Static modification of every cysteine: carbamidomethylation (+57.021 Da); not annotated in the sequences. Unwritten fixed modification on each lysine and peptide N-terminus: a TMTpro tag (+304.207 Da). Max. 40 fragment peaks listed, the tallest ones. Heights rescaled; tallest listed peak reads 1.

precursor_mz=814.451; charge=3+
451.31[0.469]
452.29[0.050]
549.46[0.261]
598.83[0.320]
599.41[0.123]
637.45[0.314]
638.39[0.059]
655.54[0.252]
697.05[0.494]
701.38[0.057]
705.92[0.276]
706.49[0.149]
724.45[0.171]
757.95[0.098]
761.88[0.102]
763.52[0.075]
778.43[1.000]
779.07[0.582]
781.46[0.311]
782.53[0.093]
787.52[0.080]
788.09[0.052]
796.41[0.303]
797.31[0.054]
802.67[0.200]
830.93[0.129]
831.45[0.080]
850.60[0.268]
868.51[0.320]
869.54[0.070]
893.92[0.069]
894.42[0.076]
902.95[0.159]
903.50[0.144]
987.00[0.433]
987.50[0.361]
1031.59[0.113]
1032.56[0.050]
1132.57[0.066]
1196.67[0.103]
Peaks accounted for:
451.31,y1
452.29,y1 13C
549.46,b8^2
598.83,b9^2
637.45,y2
638.39,y2 13C
655.54,b10^2
697.05,b11-18^2
705.92,b11^2
724.45,y3
763.52,y4-18
778.43,b5
781.46,y4
782.53,y4 13C
787.52,b12^2
830.93,b13^2
868.51,y5
869.54,y5 13C
893.92,b15-18^2
902.95,b15^2
987.00,b16-18^2
1031.59,y6
1032.56,y6 13C
1132.57,y7
1196.67,b9
Candidates:
#1 GFPTATFAVLTYSGSWK (0.99)
Modified residues: only the fixed ones; Formula: C104[13C]14H175N21[15N]4O30; Theoretical neutral mass: 2440.3288 Da; Explained intensity: 68%; Bonds covered: 10 of 16; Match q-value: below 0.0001; Taxon: Streptomyces formicae

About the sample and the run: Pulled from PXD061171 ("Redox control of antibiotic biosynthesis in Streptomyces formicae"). The sample originates from Streptomyces formicae. Protease for the digest: trypsin. These are CID spectra acquired on Orbitrap Eclipse. Low-resolution MS/MS; allow 0.5 m/z on fragment masses.